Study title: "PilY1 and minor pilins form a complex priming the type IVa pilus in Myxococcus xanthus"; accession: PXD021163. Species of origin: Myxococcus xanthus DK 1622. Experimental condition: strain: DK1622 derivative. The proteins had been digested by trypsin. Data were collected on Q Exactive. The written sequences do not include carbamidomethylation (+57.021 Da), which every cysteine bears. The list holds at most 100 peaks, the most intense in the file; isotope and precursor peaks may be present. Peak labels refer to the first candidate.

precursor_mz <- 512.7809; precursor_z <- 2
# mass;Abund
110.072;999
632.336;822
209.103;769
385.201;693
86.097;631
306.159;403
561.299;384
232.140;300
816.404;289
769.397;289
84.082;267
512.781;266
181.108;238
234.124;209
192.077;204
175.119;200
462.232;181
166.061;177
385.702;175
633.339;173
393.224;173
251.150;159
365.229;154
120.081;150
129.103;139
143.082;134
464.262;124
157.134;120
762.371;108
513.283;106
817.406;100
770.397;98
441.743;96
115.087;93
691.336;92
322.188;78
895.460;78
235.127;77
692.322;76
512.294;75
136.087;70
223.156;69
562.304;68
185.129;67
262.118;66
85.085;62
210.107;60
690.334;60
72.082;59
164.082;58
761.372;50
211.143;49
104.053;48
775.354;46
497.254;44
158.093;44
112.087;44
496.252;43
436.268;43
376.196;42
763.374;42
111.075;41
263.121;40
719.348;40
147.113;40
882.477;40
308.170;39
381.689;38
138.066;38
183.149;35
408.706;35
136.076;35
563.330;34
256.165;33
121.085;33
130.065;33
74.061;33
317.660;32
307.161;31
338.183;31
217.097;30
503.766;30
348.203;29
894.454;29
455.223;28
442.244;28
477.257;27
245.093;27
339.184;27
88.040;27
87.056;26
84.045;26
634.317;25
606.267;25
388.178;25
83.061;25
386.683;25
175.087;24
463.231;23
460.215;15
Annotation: 175.119 = y1 +R | 232.140 = y2 +G | 462.232 = y4 +TE | 561.299 = y5 +V | 632.336 = y6 +A | 769.397 = y7 +H | 385.201 = y7++ | 882.477 = y8 +L | 441.743 = y8++ | 477.257 = y9++ +A | 143.082 = b2 +AA | 256.165 = b3 +L | 393.224 = b4 +H | 464.262 = b5 +A | 563.330 = b6 +V | 158.093 = y1-NH3 | 376.196 = y7-H2O++ | 115.087 = a2 | 365.229 = a4 | 436.268 = a5 | 512.781 = precursor++ | 157.134 = AL-CO internal | 181.108 = HA-CO internal | 185.129 = AL internal | 209.103 = HA internal | 223.156 = LH-CO internal | 251.150 = LH internal | 308.170 = HAV internal | 322.188 = ALH internal | 72.082 = V immonium | 74.061 = T immonium | 84.045 = E-H2O immonium | 86.097 = L/I immonium | 110.072 = H immonium | 112.087 = R-NH3 immonium | 111.075 = H immonium M+1 | 210.107 = HA internal M+1 | 385.702 = y7++ M+1 | 442.244 = y8++ M+1 | 463.231 = y4 M+1 | 513.283 = precursor++ M+1 | 562.304 = y5 M+1 | 633.339 = y6 M+1 | 770.397 = y7 M+1
Possible identities: {"AALHAVTEGR": 0.99}
Molecular formula: C43H73N15O14; Calculated mass: 1023.5461 Da; Error: +1.1 ppm; Bond coverage: 8 of 9; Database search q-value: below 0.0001; From protein: Polyketide synthase type I (MXAN_4300, Q1D4E8); Residues: 538-547; Taxon: Myxococcus xanthus; Precursor neutral mass: 1023.547 Da